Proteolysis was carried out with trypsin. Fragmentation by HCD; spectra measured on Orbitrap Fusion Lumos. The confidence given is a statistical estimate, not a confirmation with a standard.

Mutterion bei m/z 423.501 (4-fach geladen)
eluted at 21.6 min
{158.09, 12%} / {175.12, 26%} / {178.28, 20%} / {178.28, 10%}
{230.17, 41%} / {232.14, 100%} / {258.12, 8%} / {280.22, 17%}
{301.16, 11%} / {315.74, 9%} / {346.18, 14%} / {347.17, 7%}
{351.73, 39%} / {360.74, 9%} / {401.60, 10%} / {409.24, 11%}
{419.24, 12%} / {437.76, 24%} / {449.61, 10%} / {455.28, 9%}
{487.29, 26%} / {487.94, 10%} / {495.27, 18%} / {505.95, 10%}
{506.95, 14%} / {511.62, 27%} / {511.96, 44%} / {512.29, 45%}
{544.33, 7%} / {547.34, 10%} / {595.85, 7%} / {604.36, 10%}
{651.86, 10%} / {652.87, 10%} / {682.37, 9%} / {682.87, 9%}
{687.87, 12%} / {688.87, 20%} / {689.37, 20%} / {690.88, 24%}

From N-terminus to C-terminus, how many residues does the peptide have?
Its length is 9 residues.

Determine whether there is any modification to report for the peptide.
Yes, record a TMT 6/10/11-plex tag on the N-terminus, a TMT 6/10/11-plex tag on K1, deamidation on N3 and a TMT 6/10/11-plex tag on K5.

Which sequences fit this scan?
{"[+229.1629]-K[+229.1629]DN[+0.9840]GK[+229.1629]NNGR": "probable, 85%", "[+229.1629]-K[+229.1629]DNGK[+229.1629]NN[+0.9840]GR": "unlikely, 10%"}

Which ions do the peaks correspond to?
158.09,y1-NH3
175.12,y1
230.17,intact tag
232.14,y2
346.18,y3
351.73,b2^2
409.24,b3^2
419.24,prec-NH3^4
437.76,b4^2
487.29,b7^3
495.27,y7^2

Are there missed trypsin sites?
2 missed: after K1 and K5.